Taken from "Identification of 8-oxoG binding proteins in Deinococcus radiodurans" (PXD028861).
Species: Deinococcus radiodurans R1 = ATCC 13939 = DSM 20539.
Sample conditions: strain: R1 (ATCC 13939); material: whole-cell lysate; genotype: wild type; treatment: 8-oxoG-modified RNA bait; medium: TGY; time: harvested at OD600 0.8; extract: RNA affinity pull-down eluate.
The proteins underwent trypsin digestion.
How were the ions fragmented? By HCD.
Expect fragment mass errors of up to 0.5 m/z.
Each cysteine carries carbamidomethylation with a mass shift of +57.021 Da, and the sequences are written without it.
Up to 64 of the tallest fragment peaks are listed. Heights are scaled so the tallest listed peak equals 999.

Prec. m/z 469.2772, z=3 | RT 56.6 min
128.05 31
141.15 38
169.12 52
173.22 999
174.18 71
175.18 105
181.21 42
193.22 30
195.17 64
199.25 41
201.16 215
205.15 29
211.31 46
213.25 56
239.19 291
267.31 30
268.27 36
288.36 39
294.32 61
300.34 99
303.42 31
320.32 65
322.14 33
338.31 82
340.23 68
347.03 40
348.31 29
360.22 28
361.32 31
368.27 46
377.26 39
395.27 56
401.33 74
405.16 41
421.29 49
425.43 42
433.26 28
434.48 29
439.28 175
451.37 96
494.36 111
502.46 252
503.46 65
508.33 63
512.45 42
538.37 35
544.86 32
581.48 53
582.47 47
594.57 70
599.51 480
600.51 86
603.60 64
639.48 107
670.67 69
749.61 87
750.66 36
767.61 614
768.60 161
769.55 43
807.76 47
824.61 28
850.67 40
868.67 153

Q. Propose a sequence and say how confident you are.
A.
* SLVTHTPAPTLLR (prob. 99%)

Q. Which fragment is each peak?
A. 173.22 a(2) | 767.61 y(7) | 599.51 y(5) | 502.46 y(4) | 201.16 b(2) | 768.60 y(7) iso1 | 868.67 y(8) | 494.36 b(10)-H2O++ or y(9)-H2O++ | 639.48 b(6) | 175.18 y(1) | 300.34 b(3) | 749.61 y(7)-H2O | 600.51 y(5) iso1 | 670.67 y(6) | 320.32 b(6)++ | 603.60 y(11)++ | 581.48 y(5)-H2O | 288.36 y(2) | 750.66 y(7)-H2O iso1 | 538.37 b(5)

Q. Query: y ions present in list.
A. y1, y2, y4, y5, y6, y7, y8 and y11.

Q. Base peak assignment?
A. The signal at m/z 173.22 is annotated a(2): the first 2 residues (SL), charge 1+, minus CO.

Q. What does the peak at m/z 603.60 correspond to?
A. m/z 603.60 represents y(11)++, namely the last 11 residues (VTHTPAPTLLR), charge 2+.

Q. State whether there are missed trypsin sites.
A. Zero missed sites.